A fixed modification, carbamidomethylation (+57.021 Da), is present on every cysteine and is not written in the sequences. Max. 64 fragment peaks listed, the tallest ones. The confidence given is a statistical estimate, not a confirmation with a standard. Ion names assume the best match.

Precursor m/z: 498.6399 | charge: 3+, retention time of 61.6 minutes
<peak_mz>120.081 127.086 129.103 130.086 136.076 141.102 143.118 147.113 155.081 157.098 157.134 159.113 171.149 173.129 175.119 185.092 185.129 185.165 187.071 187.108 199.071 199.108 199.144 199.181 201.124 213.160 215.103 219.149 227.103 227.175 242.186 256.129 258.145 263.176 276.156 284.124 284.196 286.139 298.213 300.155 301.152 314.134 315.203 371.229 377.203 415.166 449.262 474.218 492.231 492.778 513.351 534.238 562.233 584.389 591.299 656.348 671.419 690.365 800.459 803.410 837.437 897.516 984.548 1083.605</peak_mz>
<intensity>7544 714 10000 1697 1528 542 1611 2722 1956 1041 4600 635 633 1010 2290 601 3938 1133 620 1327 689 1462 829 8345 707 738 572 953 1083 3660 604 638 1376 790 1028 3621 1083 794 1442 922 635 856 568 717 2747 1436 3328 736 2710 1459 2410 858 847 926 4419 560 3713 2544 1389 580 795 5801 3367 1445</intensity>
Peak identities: 175.119 y1 +R, 513.351 y4 +PIK, 584.389 y5 +A, 671.419 y6 +S, 800.459 y7 +E, 897.516 y8 +P, 449.262 y8^2+, 984.548 y9 +S, 492.778 y9^2+, 227.175 b2 +LI, 298.213 b3 +A, 199.181 a2, 256.129 int. SAP, 284.196 int. AIV, 314.134 int. SPE, 371.229 int. AIVS
Peptide: LIAIVSPESAPIKR, 0.99
Molecular formula: C68H120N18O19
Intensity explained: 34%
Backbone bonds with an ion: 9 of 13
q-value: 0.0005
Precursor neutral mass: 1492.898 Da

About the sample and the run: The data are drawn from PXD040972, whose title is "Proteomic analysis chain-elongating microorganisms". The sample: organism: Clostridium kluyveri-dominated enrichment culture; material: cell pellet; medium: mineral medium. The digestion used trypsin. MS2 spectra: HCD, acquired on Q Exactive.